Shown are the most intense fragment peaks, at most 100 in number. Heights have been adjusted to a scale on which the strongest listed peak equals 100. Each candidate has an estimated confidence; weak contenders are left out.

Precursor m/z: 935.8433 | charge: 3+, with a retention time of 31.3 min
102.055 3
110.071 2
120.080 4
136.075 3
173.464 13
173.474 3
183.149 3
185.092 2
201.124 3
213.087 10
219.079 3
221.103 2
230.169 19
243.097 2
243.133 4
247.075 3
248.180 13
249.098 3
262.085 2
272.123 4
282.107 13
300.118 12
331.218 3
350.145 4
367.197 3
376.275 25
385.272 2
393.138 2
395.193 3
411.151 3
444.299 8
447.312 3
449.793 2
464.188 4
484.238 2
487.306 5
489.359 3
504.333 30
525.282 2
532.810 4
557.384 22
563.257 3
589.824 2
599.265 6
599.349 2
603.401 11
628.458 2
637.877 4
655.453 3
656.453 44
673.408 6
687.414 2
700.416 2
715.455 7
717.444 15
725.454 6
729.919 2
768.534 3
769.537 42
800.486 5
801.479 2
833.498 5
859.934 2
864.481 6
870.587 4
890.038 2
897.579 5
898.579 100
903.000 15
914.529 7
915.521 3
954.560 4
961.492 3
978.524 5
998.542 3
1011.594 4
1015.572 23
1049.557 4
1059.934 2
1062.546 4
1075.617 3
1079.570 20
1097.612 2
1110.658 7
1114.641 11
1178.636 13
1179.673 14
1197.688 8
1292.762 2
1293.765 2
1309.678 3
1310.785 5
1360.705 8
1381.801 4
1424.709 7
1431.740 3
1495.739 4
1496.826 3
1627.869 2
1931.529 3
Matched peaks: E immonium (102.055), int(PD-CO) (185.092), int(SL) (201.124), int(PD) (213.087), int(N[Deamidated]M-CO) (219.079), whole tag (230.169), int(IE) (243.133), int(N[Deamidated]M) (247.075), int(NM[Oxidation]) (262.085), int(PDS-H2O) (282.107), int(PDS) (300.118), b1 (331.218), y1 (376.275), b2 (444.299), int(PDSLA) (484.238), y2-NH3 (487.306), y2 (504.333), b3 (557.384), y8 2+ (589.824), int(PDSLAN[Deamidated]) (599.265), y3 (603.401), a4 (628.458), b4 (656.453), y4-NH3 (700.416), y4 (717.444), b5 (769.537), y5-CH4SO (800.486), y5 (864.481), a6 (870.587), b6 (898.579), y6-CH4SO (914.529), y6-NH3 (961.492), y6 (978.524), y7-CH4SO (1015.572), y7-NH3 (1062.546), y7 (1079.570), b8 (1110.658), y8-CH4SO (1114.641), y8 (1178.636), b9-H2O (1179.673), b9 (1197.688), b10-H2O (1292.762), b10-H2O isotope (1293.765), y9 (1309.678), b10 (1310.785), y10-CH4SO (1360.705), b11 (1381.801), y10 (1424.709), y11-CH4SO (1431.740), y11 (1495.739), b12 (1496.826), b13 (1627.869)
Peptide: [TMT6plex]-TILVIEPDSLAN[Deamidated]MVTNM[Oxidation]NVQK[TMT6plex] (prob. 99%)
Molecular formula: C116[13C]8H211N27[15N]2O39S2
Precursor error: +0.4 ppm
Backbone bonds with an ion: 19 of 20
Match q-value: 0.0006
Organism: Chaetomium thermophilum
Order taken from the database: P7-D8

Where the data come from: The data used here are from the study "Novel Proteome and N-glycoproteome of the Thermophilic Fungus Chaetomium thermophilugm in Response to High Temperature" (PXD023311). Species of origin: Thermochaetoides thermophila. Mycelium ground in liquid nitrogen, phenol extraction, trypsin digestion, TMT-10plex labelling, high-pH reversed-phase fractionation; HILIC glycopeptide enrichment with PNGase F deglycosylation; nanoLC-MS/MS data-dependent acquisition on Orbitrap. Sample details: strain: CGMCC 3.17990; material: mycelium; medium: CCM medium; time: 3 days growth; temperature: 30, 50 and 55 °C mixed in one TMT set; fraction: 3. Enzyme: trypsin. The fragmentation method was HCD, and the measurements were made on Q Exactive Plus.